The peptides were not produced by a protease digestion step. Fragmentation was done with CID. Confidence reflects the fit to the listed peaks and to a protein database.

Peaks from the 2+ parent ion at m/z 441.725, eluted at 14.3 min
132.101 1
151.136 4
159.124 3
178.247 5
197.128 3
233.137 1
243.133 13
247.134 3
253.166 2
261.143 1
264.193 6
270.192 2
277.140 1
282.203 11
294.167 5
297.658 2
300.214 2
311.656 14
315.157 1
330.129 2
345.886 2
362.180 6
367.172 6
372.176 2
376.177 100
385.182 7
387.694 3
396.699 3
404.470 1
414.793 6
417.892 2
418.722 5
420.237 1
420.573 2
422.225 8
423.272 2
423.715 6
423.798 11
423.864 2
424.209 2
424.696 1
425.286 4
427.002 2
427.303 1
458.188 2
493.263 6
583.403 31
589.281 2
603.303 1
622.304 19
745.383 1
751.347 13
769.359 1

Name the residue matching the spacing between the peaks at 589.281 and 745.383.
Here the gap is 156.102, a match for arginine (R) with its residue mass of 156.101.

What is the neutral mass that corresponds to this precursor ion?
Computed: 881.435 Da. Method: (m/z − 1.00728) × 2.

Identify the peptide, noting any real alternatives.
HRGAAEEL, probability 99%

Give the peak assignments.
132.101 is y1; 261.143 is y2; 589.281 is y6; 745.383 is y7; 294.167 is b2; 422.225 is b4; 493.263 is b5; 247.134 is b5²⁺; 622.304 is b6; 311.656 is b6²⁺; 751.347 is b7; 376.177 is b7²⁺; 243.133 is y2-H2O; 372.176 is y3-H2O; 277.140 is b2-NH3; 367.172 is b7-H2O²⁺; 330.129 is internal AEE

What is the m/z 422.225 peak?
The ion observed at m/z 422.225 is b4. It represents the first 4 residues (HRGA), charge 1+.

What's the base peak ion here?
m/z 376.177 corresponds to b7²⁺, i.e. the first 7 residues (HRGAAEE), charge 2+.